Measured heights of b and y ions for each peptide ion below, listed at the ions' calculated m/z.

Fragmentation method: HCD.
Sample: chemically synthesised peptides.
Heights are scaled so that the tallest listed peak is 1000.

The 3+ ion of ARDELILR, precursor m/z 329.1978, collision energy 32
175.12;600 y1
228.15;60 b2
288.20;880 y2
343.17;330 b3
401.29;590 y3
472.22;1000 b4
514.37;50 y4
585.30;240 b5

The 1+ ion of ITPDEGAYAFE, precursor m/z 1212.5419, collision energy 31
148.06;50 y1
215.14;240 b2
295.13;720 y2
366.17;190 y3
427.22;110 b4
529.23;210 y4
556.26;80 b5
613.28;90 b6
684.32;630 b7
786.33;120 y7
847.38;370 b8
918.42;400 b9
998.41;1000 y9
1065.49;70 b10

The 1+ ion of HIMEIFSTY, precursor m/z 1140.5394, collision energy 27
251.15;570 b2
283.13;30 y2
370.16;10 y3
382.19;200 b3
511.23;910 b4
517.23;30 y4
624.32;1000 b5
630.31;40 y5
759.36;10 y6
771.39;690 b6
858.42;300 b7
890.40;50 y7
959.47;250 b8

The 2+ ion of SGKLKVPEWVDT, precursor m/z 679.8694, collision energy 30
120.07;140 y1
145.06;30 b2
235.09;460 y2
273.16;200 b3
334.16;80 y3
355.73;10 b7++
386.24;390 b4
420.25;70 b8++
513.29;1000 b9++
514.33;210 b5
520.24;90 y4
562.83;770 b10++
607.84;30 y10++
613.40;880 b6
620.34;700 b11++
710.46;40 b7
746.34;360 y6
839.50;220 b8
845.40;80 y7
973.50;90 y8
1025.58;430 b9
1086.58;100 y9
1124.65;230 b10
1239.67;30 b11